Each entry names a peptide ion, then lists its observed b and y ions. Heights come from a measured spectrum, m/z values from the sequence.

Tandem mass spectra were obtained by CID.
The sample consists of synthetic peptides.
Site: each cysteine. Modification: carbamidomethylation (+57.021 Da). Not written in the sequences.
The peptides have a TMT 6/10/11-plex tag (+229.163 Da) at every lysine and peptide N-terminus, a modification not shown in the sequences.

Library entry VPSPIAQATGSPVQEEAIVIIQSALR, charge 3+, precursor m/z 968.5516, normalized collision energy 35
[288.203, 4] [y2]  [329.239, 10] [b1]  [359.240, 11] [y3]  [446.272, 37] [y4]  [513.323, 11] [b3]  [542.348, 1] [y10++]  [574.331, 53] [y5]  [606.869, 2] [y11++]
[671.390, 2] [y12++]  [687.415, 100] [y6]  [723.460, 22] [b5]  [735.420, 6] [y13++]  [784.954, 2] [y14++]  [794.497, 15] [b6]  [800.499, 100] [y7]  [833.480, 41] [y15++]
[876.996, 15] [y16++]  [899.567, 80] [y8]  [905.507, 10] [y17++]  [922.556, 25] [b7]  [956.031, 4] [y18++]  [991.549, 6] [y19++]  [993.593, 39] [b8]  [1012.651, 29] [y9]
[1055.579, 2] [y20++]  [1083.688, 17] [y10]  [1091.097, 2] [y21++]  [1094.641, 32] [b9]  [1147.639, 2] [y22++]  [1151.662, 20] [b10]  [1196.166, 2] [y23++]  [1212.731, 13] [y11]
[1238.694, 76] [b11]  [1239.682, 27] [y24++]  [1341.774, 11] [y12]  [1434.815, 11] [b13]  [1469.832, 8] [y13]  [1562.874, 4] [b14]  [1568.901, 2] [y14]  [1665.953, 23] [y15]
[1691.917, 2] [b15]  [1752.985, 4] [y16]  [1810.007, 5] [y17]  [1911.055, 3] [y18]

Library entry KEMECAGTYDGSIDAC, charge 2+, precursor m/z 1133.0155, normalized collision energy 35
[587.428, 3] [b1]  [622.250, 1] [y6]  [683.349, 3] [b8++]  [716.471, 4] [b2]  [764.881, 3] [b9++]  [822.394, 77] [b10++]  [847.511, 3] [b3]  [850.905, 8] [b11++]
[894.421, 20] [b12++]  [900.340, 2] [y8]  [950.963, 6] [b13++]  [976.554, 8] [b4]  [1008.476, 100] [b14++]  [1043.995, 38] [b15++]  [1058.410, 1] [y10]  [1207.622, 6] [b6]
[1264.643, 4] [b7]  [1365.691, 5] [b8]  [1528.754, 3] [b9]  [1643.781, 10] [b10]  [1700.802, 1] [b11]  [1787.834, 2] [b12]

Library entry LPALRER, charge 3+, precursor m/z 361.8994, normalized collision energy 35
[175.119, 53] [y1]  [230.635, 25] [y3++]  [287.177, 12] [y4++]  [304.162, 29] [y2]  [322.696, 3] [y5++]  [343.254, 100] [b1]  [371.222, 75] [y6++]  [390.768, 38] [b5++]
[440.307, 5] [b2]  [455.290, 90] [b6++]  [460.263, 3] [y3]  [511.344, 87] [b3]  [573.347, 3] [y4]  [624.428, 10] [b4]  [644.384, 1] [y5]  [741.437, 5] [y6]

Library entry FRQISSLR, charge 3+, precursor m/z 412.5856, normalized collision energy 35
[175.119, 29] [y1]  [231.637, 2] [y4++]  [267.173, 55] [b2++]  [288.203, 7] [y2]  [331.203, 18] [b3++]  [375.235, 23] [y3]  [377.239, 14] [b1]  [387.745, 7] [b4++]
[430.259, 4] [y7++]  [431.261, 10] [b5++]  [462.267, 92] [y4]  [474.777, 98] [b6++]  [531.319, 100] [b7++]  [533.340, 13] [b2]  [575.351, 29] [y5]  [703.410, 20] [y6]
[948.546, 6] [b6]

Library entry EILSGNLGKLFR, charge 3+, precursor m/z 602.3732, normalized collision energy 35
[175.119, 7] [y1]  [322.187, 7] [y2]  [359.213, 36] [b1]  [425.279, 11] [y5++]  [435.271, 4] [y3]  [472.297, 32] [b2]  [481.821, 18] [y6++]  [538.843, 7] [y7++]
[567.353, 14] [y8++]  [585.381, 32] [b3]  [610.869, 29] [y9++]  [667.411, 46] [y10++]  [672.413, 21] [b4]  [685.924, 79] [b9++]  [723.953, 100] [y11++]  [729.434, 18] [b5]
[742.466, 57] [b10++]  [816.000, 82] [b11++]  [843.477, 36] [b6]  [849.551, 11] [y5]  [956.561, 7] [b7]  [1220.731, 7] [y9]

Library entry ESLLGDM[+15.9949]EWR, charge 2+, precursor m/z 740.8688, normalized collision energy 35
[359.213, 12] [b1]  [361.198, 49] [y2]  [376.655, 6] [y5++]  [446.245, 7] [b2]  [490.241, 5] [y3]  [559.329, 15] [b3]  [637.276, 54] [y4]  [672.413, 21] [b4]
[729.434, 7] [b5]  [752.303, 1] [y5]  [809.325, 11] [y6]  [844.461, 100] [b6]  [922.409, 13] [y7]  [991.497, 4] [b7]  [1035.493, 4] [y8]  [1120.539, 36] [b8]
[1122.525, 10] [y9]  [1306.619, 7] [b9]

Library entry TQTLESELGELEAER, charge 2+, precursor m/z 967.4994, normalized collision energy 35
[304.162, 2] [y2]  [331.218, 12] [b1]  [375.199, 24] [y3]  [458.740, 2] [y8++]  [459.276, 22] [b2]  [504.241, 6] [y4]  [560.324, 33] [b3]  [617.325, 49] [y5]
[673.408, 35] [b4]  [687.841, 1] [y12++]  [746.368, 8] [y6]  [802.451, 83] [b5]  [803.389, 57] [y7]  [889.483, 24] [b6]  [916.473, 65] [y8]  [1018.525, 66] [b7]
[1045.516, 15] [y9]  [1131.609, 39] [b8]  [1132.548, 100] [y10]  [1188.631, 17] [b9]  [1261.591, 50] [y11]  [1317.674, 55] [b10]  [1374.675, 33] [y12]  [1430.758, 18] [b11]
[1475.722, 40] [y13]  [1559.800, 37] [b12]  [1603.781, 21] [y14]  [1630.837, 9] [b13]  [1759.880, 33] [b14]

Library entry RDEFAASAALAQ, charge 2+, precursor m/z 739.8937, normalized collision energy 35
[218.114, 1] [y2]  [331.198, 2] [y3]  [386.271, 1] [b1]  [460.245, 2] [b6++]  [501.298, 7] [b2]  [503.761, 6] [b7++]  [539.280, 25] [b8++]  [560.304, 3] [y6]
[574.799, 98] [b9++]  [630.341, 5] [b3]  [631.341, 88] [y7]  [666.859, 100] [b11++]  [777.409, 2] [b4]  [848.446, 4] [b5]  [849.446, 2] [y9]  [919.484, 6] [b6]
[978.489, 1] [y10]  [1006.516, 3] [b7]  [1077.553, 6] [b8]  [1148.590, 14] [b9]  [1261.674, 11] [b10]  [1332.711, 11] [b11]

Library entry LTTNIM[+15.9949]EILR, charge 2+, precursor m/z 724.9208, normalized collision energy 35
[343.254, 60] [b1]  [401.287, 60] [y3]  [444.302, 30] [b2]  [530.330, 10] [y4]  [545.350, 10] [b3]  [659.393, 40] [b4]  [772.477, 70] [b5]  [904.492, 20] [y7]
[919.512, 10] [b6]  [1005.540, 30] [y8]  [1048.555, 60] [b7]  [1106.587, 100] [y9]  [1161.639, 30] [b8]  [1274.723, 40] [b9]

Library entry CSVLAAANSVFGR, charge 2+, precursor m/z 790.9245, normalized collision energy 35
[375.698, 1] [y7++]  [379.209, 8] [y3]  [390.201, 42] [b1]  [477.233, 50] [b2]  [478.277, 10] [y4]  [503.277, 2] [y10++]  [565.309, 12] [y5]  [576.301, 77] [b3]
[596.328, 1] [y12++]  [679.352, 18] [y6]  [689.385, 87] [b4]  [750.389, 39] [y7]  [760.422, 87] [b5]  [821.426, 60] [y8]  [831.460, 48] [b6]  [892.464, 86] [y9]
[902.497, 31] [b7]  [1005.548, 100] [y10]  [1016.540, 17] [b8]  [1103.572, 15] [b9]  [1104.616, 39] [y11]  [1191.648, 66] [y12]  [1202.640, 13] [b10]  [1349.708, 7] [b11]
[1406.730, 12] [b12]

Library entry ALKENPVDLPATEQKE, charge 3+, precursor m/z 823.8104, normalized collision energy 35
[450.800, 5] [b4++]  [505.318, 3] [y2]  [507.821, 13] [b5++]  [516.282, 5] [y7++]  [556.347, 5] [b6++]  [572.824, 1] [y8++]  [605.882, 10] [b7++]  [633.377, 4] [y3]
[663.395, 100] [b8++]  [719.937, 36] [b9++]  [728.398, 1] [y11++]  [762.419, 3] [y4]  [768.464, 4] [b10++]  [771.549, 1] [b3]  [803.982, 5] [b11++]  [854.506, 2] [b12++]
[863.467, 5] [y5]  [919.027, 3] [b13++]  [934.504, 3] [y6]  [983.057, 2] [b14++]  [1014.635, 4] [b5]  [1031.557, 34] [y7]  [1085.112, 2] [y15++]  [1144.641, 18] [y8]
[1259.668, 6] [y9]  [1325.783, 2] [b8]  [1438.867, 5] [b9]  [1455.789, 3] [y11]

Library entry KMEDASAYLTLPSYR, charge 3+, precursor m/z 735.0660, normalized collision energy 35
[294.218, 3] [b1++]  [338.182, 1] [y2]  [359.738, 3] [b2++]  [424.259, 8] [b3++]  [425.214, 6] [y3]  [481.773, 100] [b4++]  [517.291, 13] [b5++]  [522.267, 33] [y4]
[560.807, 24] [b6++]  [587.428, 16] [b1]  [596.326, 43] [b7++]  [635.351, 14] [y5]  [677.857, 48] [b8++]  [678.843, 39] [y12++]  [718.469, 5] [b2]  [784.923, 18] [b10++]
[808.885, 2] [y14++]  [841.465, 8] [b11++]  [847.511, 2] [b3]  [849.483, 23] [y7]  [962.538, 2] [b4]  [1012.546, 20] [y8]  [1015.039, 8] [b14++]  [1033.575, 2] [b5]
[1083.583, 9] [y9]  [1120.607, 2] [b6]  [1170.615, 7] [y10]  [1191.644, 4] [b7]  [1241.652, 25] [y11]  [1354.708, 2] [b8]  [1356.679, 3] [y12]  [1485.722, 1] [y13]

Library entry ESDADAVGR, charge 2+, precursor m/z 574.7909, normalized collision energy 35
[175.119, 3] [y1]  [232.140, 2] [y2]  [331.209, 5] [y3]  [359.213, 7] [b1]  [402.246, 92] [y4]  [446.245, 4] [b2]  [517.273, 3] [y5]  [588.310, 44] [y6]
[632.309, 2] [b4]  [703.337, 3] [y7]  [747.336, 100] [b5]  [790.369, 10] [y8]  [818.373, 15] [b6]  [917.441, 13] [b7]  [974.463, 9] [b8]

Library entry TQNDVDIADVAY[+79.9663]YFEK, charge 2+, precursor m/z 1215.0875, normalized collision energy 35
[376.276, 28] [y1]  [459.276, 6] [b2]  [505.318, 9] [y2]  [573.319, 5] [b3]  [652.387, 13] [y3]  [688.346, 54] [b4]  [707.828, 2] [y9++]  [764.370, 2] [y10++]
[787.415, 20] [b5]  [815.450, 23] [y4]  [821.884, 4] [y11++]  [871.418, 7] [y12++]  [902.442, 80] [b6]  [928.931, 6] [y13++]  [985.953, 27] [y14++]  [1015.526, 42] [b7]
[1049.982, 100] [y15++]  [1058.480, 45] [y5]  [1086.563, 29] [b8]  [1129.517, 51] [y6]  [1201.590, 40] [b9]  [1228.585, 36] [y7]  [1300.658, 19] [b10]  [1343.612, 24] [y8]
[1371.695, 15] [b11]  [1414.649, 31] [y9]  [1527.733, 44] [y10]  [1614.725, 9] [b12]  [1642.760, 10] [y11]  [1741.829, 23] [y12]  [1777.788, 6] [b13]  [1856.856, 5] [y13]
[1924.857, 3] [b14]  [1970.899, 2] [y14]